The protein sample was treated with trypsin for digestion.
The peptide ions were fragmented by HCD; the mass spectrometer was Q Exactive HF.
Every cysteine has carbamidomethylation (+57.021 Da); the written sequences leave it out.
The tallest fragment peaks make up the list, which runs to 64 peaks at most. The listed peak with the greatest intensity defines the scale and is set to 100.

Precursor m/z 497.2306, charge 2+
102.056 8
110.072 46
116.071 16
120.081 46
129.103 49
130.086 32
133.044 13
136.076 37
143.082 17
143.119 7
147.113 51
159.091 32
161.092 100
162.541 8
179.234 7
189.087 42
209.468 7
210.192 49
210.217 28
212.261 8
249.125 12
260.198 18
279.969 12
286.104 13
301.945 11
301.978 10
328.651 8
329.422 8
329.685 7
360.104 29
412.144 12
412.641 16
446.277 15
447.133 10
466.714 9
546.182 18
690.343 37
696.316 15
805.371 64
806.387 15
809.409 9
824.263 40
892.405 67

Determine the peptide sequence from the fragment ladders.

The precursor at m/z 497.2306, charge 2+, has a neutral mass of 992.447 Da.

From the C-terminus, the y series, with water plus one proton (19.018) as its origin:
y1 147.113: +128.095 = K
y2 260.198: +113.085 = L/I
y3 446.277: +186.079 = W
y5 690.343: +244.066 = a gap (could be D + E, in either order)
y6 805.371: +115.028 = D
y7 892.405: +87.034 = S
From the final y ion to the full peptide (MH+): 101.05 = T

Sequence with mass gaps: TSD<244.066>WLK. Each L may be isoleucine.

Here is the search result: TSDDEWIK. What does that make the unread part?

244.066: DE, 244.070 by calculation
Whole peptide: calculated 992.445 Da, measured 992.447.

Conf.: confident, 99%
Identified fragments: 102.056 -> imm(E) | 129.103 -> y_1-18 | 130.086 -> y_1-17 | 147.113 -> y_1 | 159.091 -> imm(W) | 161.092 -> a_2 | 189.087 -> b_2 | 260.198 -> y_2 | 286.104 -> b_3-18 | 360.104 -> int DDE | 446.277 -> y_3 | 447.133 -> int SDDE | 546.182 -> int DDEW | 690.343 -> y_5 | 805.371 -> y_6 | 892.405 -> y_7